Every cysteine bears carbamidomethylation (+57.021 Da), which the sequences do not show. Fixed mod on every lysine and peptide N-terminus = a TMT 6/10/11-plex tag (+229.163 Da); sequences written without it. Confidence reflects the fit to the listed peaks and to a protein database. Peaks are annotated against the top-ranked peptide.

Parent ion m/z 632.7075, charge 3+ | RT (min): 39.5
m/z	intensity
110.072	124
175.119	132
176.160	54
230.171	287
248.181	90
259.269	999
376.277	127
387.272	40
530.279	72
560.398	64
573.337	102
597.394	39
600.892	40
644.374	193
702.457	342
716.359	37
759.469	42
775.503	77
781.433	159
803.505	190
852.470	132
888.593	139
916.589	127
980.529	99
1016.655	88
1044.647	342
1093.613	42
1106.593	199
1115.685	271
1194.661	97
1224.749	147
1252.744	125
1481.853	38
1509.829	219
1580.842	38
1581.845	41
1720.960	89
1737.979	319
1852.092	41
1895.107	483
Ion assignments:
702.457 b2
1044.647 b5
230.171 intact tag
1115.685 b6
644.374 y6
803.505 b3
781.433 y7
1224.749 a7
888.593 a4
175.119 y1
852.470 y8
916.589 b4
1252.744 b7
110.072 imm(H)
573.337 y5
980.529 y9
1194.661 y11
1016.655 a5
775.503 a3
1093.613 y10
387.272 y3
Peptide candidates:
1. KDTIQAHAGEVLR	99%
Modified residues: only the fixed ones
Formula: C77[13C]8H144N22[15N]2O24
Intensity explained: 52%
Bonds covered: 9 of 12
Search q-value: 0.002
Source protein: Laccase (cotA, P07788)
Protein's organism: Bacillus subtilis
Measured neutral mass: 1895.101 Da

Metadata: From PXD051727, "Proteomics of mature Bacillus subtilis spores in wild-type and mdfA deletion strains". The sample analysed here came from Bacillus subtilis PY79. Experimental condition: strain: PY79; material: mature spores; extract: high pH reversed-phase peptide fraction; fraction: 5. Digestion enzyme: trypsin. Analysis was carried out on Orbitrap Fusion.